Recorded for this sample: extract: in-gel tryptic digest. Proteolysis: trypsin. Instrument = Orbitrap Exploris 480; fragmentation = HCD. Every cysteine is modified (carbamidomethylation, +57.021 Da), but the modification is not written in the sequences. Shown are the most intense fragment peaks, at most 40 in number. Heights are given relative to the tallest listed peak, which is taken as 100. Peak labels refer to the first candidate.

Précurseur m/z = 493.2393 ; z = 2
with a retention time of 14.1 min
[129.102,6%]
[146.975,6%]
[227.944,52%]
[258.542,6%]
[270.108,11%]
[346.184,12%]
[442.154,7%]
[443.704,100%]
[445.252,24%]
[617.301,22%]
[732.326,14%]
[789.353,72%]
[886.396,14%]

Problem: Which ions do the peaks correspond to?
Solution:
346.184  y4
445.252  y5
617.301  y7
732.326  y8
789.353  y9
886.396  y10
443.704  y10++
270.108  PGD internal
442.154  PGDGD internal

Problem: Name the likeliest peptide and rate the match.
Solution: VPGDGDVGGGR
Est. probability: 99%

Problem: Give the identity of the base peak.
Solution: The peak at m/z 443.704 comes from y10++, that is, the last 10 residues (PGDGDVGGGR), charge 2+.

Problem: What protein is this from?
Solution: Ubiquitin-like modifier-activating enzyme 5 (Uba5, G5BKR3, Heterocephalus glaber), residues 27 to 37.

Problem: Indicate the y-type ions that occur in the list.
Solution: y4, y5, y7, y8, y9 and y10.